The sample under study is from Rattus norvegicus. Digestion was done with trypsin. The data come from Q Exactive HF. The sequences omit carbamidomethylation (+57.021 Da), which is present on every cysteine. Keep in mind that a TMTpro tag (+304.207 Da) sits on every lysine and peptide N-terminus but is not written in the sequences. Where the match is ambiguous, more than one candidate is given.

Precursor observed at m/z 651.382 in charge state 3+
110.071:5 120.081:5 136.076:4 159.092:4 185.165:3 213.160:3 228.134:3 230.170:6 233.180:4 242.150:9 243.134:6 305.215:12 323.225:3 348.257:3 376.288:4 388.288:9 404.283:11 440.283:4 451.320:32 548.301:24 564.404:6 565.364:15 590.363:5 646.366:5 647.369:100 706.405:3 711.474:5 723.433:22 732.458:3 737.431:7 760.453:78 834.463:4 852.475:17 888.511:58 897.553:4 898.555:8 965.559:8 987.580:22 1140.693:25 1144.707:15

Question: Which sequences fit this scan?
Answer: AGDVIQVLEASNK
Reliability: near certain

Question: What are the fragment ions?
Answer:
185.165 int VI-CO
213.160 int VI
228.134 int QV
242.150 int IQ
243.134 int LE
305.215 whole tag
348.257 a1
451.320 y1
548.301 b3
565.364 y2
647.369 b4
706.405 y4-NH3
723.433 y4
732.458 a5
760.453 b5
834.463 y5-H2O
852.475 y5
888.511 b6
965.559 y6
987.580 b7

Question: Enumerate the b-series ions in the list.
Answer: b3, b4, b5, b6 and b7.

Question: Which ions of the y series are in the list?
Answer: y1, y2, y4, y5 and y6.